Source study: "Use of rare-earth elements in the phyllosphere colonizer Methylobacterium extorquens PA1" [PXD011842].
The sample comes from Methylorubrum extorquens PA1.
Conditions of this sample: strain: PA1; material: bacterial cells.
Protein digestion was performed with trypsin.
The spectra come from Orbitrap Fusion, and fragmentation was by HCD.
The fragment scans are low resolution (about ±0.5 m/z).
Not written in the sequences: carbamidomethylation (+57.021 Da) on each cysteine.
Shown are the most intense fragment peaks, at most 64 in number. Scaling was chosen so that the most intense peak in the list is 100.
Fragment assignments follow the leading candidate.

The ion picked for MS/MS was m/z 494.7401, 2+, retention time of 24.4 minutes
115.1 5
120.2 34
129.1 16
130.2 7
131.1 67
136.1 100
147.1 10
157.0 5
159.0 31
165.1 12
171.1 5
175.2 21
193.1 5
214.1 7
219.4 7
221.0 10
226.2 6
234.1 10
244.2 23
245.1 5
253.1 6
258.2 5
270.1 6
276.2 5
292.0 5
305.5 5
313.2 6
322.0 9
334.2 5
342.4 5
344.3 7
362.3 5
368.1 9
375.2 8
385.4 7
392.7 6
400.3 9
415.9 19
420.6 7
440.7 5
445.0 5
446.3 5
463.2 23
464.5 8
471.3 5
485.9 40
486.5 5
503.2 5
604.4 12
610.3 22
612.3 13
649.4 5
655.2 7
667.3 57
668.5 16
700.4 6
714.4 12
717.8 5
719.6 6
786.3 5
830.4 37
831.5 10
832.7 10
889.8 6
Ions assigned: y1 +K at 147.1, y2 +S at 234.1, y3 +Q at 362.3, y4 +T at 463.2, y5 +F at 610.3, y6 +G at 667.3, y6(2+) at 334.2, y7 +Y at 830.4, y7(2+) at 415.9, b2 +SA at 159.0, b3 +Y at 322.0, y1-H2O at 129.1, y3-H2O at 344.3, y6-H2O at 649.4, a2 at 131.1, precursor-H2O(2+) at 485.9, immonium F at 120.2, immonium Y at 136.1, y6 M+1 at 668.5, y7 M+1 at 831.5
Peptide matches:
1) SAYGFTQSK 99%
Modifications: none | Calculated monoisotopic mass: 987.4662 Da | Explained intensity: 61% | Backbone bonds with an ion: 7 of 8 | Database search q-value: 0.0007 | Source protein: ATP-dependent Clp protease ATP-binding subunit ClpA (clpA, A0A1S1P5W2) | Position in protein: 629-637 | Protein's organism: Methylorubrum extorquens